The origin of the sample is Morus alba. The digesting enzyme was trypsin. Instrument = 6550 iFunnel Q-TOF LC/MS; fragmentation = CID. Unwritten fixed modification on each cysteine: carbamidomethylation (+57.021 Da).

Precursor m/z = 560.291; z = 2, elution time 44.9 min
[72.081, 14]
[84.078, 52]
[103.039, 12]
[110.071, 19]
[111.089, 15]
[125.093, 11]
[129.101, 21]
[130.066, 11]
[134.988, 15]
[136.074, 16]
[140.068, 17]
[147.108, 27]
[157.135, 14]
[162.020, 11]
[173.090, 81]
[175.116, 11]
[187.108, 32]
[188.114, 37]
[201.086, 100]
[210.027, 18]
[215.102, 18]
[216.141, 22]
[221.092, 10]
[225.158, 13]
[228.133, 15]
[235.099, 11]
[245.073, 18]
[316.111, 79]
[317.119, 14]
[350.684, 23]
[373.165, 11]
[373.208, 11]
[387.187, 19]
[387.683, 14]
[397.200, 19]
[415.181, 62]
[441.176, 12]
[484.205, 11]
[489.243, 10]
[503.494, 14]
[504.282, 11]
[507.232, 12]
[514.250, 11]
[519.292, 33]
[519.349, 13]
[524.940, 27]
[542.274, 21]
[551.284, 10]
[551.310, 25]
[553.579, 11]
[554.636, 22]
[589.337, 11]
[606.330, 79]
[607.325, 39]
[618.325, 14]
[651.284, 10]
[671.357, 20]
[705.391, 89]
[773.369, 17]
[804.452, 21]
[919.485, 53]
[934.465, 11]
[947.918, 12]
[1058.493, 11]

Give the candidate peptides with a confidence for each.
AEDVVSGMLAK
Certainty: 99%

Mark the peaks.
201.09 [b2], 705.39 [y7], 173.09 [a2], 606.33 [y6], 316.11 [b3], 415.18 [b4], 919.49 [y9], 519.29 [y5], 187.11 [int VS], 804.45 [y8], 129.10 [y1-H2O], 387.19 [a4], 245.07 [int ED], 215.10 [int DV], 72.08 [imm. V], 514.25 [b5], 551.28 [precursor-H2O++]

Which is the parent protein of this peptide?
Protein vip1 (L484_017758, W9RDT5, Morus notabilis), residues 116 to 126.